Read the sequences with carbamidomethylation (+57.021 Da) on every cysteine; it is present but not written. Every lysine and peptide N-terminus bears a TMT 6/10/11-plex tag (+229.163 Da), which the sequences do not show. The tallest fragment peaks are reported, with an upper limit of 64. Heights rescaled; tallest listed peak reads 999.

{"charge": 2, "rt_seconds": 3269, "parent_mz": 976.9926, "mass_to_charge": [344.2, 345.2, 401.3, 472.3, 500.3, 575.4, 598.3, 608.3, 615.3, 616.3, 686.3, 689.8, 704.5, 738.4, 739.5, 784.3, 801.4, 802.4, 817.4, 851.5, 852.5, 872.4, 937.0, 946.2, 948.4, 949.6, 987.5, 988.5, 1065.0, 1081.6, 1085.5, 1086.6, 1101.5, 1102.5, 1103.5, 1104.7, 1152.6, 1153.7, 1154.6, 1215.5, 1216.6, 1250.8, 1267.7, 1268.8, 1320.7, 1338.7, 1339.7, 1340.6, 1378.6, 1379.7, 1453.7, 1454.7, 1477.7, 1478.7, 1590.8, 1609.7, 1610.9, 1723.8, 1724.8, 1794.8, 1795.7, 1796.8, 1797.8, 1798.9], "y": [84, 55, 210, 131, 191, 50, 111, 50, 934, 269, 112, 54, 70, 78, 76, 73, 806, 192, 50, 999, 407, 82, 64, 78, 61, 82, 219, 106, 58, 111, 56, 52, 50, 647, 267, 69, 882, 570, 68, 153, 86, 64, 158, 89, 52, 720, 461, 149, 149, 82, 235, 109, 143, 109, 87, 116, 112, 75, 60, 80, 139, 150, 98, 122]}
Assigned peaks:
y5 575.4
y6 +Y 738.4
y7 +L 851.5
y9 +DD 1081.6
y10 +A 1152.6
y11 +D 1267.7
y12 +A 1338.7
y13 +D 1453.7
y15 +GV 1609.7
b1 +N 344.2
b2 +G 401.3
b3 +V 500.3
b4 +D 615.3
b5 +A 686.3
b6 +D 801.4
b7 +A 872.4
b8 +D 987.5
b9 +D 1102.5
b10 +L 1215.5
b11 +Y 1378.6
b12 +V 1477.7
b13 +I 1590.8
y8-H2O 948.4
y8-NH3 949.6
y12-H2O 1320.7
b4-NH3 598.3
b6-NH3 784.3
b9-NH3 1085.5
a3 472.3
b4 isotope 616.3
b6 isotope 802.4
y7 isotope 852.5
b8 isotope 988.5
b9 isotope 1103.5
y10 isotope 1153.7
b10 isotope 1216.6
y11 isotope 1268.8
y12 isotope 1339.7
b11 isotope 1379.7
y13 isotope 1454.7
b12 isotope 1478.7
y15 isotope 1610.9
Putative peptide: NGVDADADDLYVISTR
Confidence in the match: confident, 99%
Chemical formula: C80[13C]4H134N21[15N]O31; Explained intensity: 86%; Bond coverage: 13 of 15; Order not fixed by the main ion series: S14-R16

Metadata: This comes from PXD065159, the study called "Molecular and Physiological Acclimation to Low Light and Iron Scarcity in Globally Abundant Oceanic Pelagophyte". Taxon: Pelagomonas calceolata. Conditions of this sample: strain: CCMP1756; material: cells; medium: Aquil synthetic seawater; mixed conditions: iron replete, deplete and resupply at high and low light, day and night, plus pooled reference; fraction: 9. For digestion, trypsin was used. Instrument: LTQ Orbitrap Velos; fragmentation: CID. Fragment masses are of low resolution, good to about 0.5 m/z.